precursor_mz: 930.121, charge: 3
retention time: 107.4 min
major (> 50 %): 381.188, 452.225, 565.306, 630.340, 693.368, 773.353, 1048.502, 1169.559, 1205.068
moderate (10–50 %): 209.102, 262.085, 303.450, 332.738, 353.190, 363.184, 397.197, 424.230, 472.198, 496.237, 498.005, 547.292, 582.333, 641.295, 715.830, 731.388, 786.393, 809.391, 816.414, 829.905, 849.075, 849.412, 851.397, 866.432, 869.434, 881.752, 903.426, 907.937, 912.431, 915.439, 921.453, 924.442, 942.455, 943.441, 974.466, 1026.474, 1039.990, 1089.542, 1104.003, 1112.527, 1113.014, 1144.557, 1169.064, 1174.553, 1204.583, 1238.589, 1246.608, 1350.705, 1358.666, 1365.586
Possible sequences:
#1 TAAHAIQPDIAFGVDVGIAGDTPGISEK plus a calcium ion in place of two protons (+37.947 Da), site not determined 40%
#2 other 60%
Measured neutral mass: 2787.341 Da
Fragment ions:
209.102 → internal AH
353.190 → a4
363.184 → y3
381.188 → b4
424.230 → a5
452.225 → b5
472.198 → b9++
547.292 → b6-H2O
565.306 → b6
630.340 → y6
693.368 → b7
715.830 → b14++
731.388 → y7
773.353 → b15++
849.075 → y25+++
849.412 → y25+++ isotope
851.397 → b17++
903.426 → y9
907.937 → b18++
924.442 → precursor-NH3+++
974.466 → y10
1039.990 → y21-NH3++
1048.502 → y21++
1104.003 → y22-NH3++
1112.527 → y22++
1169.064 → y23++
1169.559 → y23++ isotope
1204.583 → y24++
1205.068 → b25-NH3++
1358.666 → y14

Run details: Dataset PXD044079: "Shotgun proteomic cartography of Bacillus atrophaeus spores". The sample comes from Bacillus atrophaeus ATCC 9372. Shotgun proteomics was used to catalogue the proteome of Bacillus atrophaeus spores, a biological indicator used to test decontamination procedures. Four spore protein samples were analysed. Sample conditions: strain: ATCC 9372; material: spores; extract: SDS-PAGE single band, trypsin digest. The proteins underwent trypsin digestion. These spectra were measured on Q Exactive HF.